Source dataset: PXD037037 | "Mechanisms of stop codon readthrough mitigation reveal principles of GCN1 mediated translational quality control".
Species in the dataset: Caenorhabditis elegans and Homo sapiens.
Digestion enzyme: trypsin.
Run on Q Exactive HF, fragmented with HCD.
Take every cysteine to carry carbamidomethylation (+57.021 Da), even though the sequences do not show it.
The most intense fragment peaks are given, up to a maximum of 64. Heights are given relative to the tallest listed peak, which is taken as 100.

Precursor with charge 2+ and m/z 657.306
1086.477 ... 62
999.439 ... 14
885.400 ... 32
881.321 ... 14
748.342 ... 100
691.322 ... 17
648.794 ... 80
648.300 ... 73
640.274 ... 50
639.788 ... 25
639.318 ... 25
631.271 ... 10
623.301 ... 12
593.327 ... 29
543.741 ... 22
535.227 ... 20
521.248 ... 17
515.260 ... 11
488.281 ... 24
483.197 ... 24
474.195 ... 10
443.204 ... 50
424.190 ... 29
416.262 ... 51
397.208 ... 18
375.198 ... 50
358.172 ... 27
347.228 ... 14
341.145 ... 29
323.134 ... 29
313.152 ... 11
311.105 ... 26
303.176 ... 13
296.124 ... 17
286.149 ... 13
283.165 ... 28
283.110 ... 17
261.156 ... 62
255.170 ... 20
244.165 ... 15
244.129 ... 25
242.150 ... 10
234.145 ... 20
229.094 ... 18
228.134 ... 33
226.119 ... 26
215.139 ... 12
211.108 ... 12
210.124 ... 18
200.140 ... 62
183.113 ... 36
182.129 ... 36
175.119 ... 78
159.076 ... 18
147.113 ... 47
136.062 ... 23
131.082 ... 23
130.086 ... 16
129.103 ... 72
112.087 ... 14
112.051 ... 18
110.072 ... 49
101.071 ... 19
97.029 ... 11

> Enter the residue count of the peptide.
It contains 11 residues.

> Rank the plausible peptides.
QVSNHGCDIQR (99%)

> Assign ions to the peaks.
y(1) +R: 175.119
y(2) +Q: 303.176
y(3) +I: 416.262
y(5) +CD: 691.322
y(6) +G: 748.342
y(7) +H: 885.400
y(7)^2: 443.204
y(8) +N: 999.439
y(9) +S: 1086.477
y(9)^2: 543.741
b(2) +QV: 228.134
y(2)-NH3: 286.149
y(9)-NH3^2: 535.227
b(2)-H2O: 210.124
b(2)-NH3: 211.108
b(8)-NH3: 881.321
a(1): 101.071
a(2): 200.140
prec-H2O^2: 648.300
prec-NH3^2: 648.794
int. IQ: 242.150
immonium H: 110.072
immonium R-NH3: 112.087

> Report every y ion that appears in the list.
y1, y2, y3, y5, y6, y7, y8 and y9.